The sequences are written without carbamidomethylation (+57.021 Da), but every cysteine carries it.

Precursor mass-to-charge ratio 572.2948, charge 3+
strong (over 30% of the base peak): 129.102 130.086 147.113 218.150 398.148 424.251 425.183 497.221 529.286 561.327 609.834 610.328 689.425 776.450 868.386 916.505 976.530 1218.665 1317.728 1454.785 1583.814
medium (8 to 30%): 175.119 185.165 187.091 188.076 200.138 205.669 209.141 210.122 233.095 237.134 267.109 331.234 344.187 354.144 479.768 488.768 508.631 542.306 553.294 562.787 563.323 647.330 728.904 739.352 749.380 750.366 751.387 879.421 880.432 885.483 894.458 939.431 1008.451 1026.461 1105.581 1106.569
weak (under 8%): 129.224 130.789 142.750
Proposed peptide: MEHVIEEASKTEIAK
Posterior probability: 0.99
Modifications: none | Chemical formula: C73H123N19O26S | Precursor neutral mass: 1713.863 Da | Order not shown by the fragments: T11-E12
Explained peaks: y1-H2O 129.10, y5 561.33, y1 147.11, y13 1454.79, y12 1317.73, b3 398.15, y11++ 609.83, y9 976.53, b4 497.22, b7 868.39, y1-NH3 130.09, y11 1218.67, y7 776.45, y2 218.15, y14 1583.81, y6 689.43, y8++ 424.25, a2 233.10, b6 739.35, int(HV) 237.13, int(HV-CO) 209.14, y9++ 488.77, int(EH) 267.11, b13++ 749.38, y10++ 553.29, b9 1026.46, b9-H2O 1008.45, b8 939.43, y10 1105.58, y9-H2O++ 479.77, y2-H2O 200.14, y3 331.23

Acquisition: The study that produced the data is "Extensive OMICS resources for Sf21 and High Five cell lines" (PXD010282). Organisms in this study: Spodoptera frugiperda and Trichoplusia ni. Experimental condition: strain: High Five; material: cells; extract: tryptic peptides, high pH reversed-phase prefractionated; method: MaxQuant Andromeda peak list, HCD FTMS. Digestion was done with trypsin. Charge deconvolution was applied to those fragments whose charge was readable.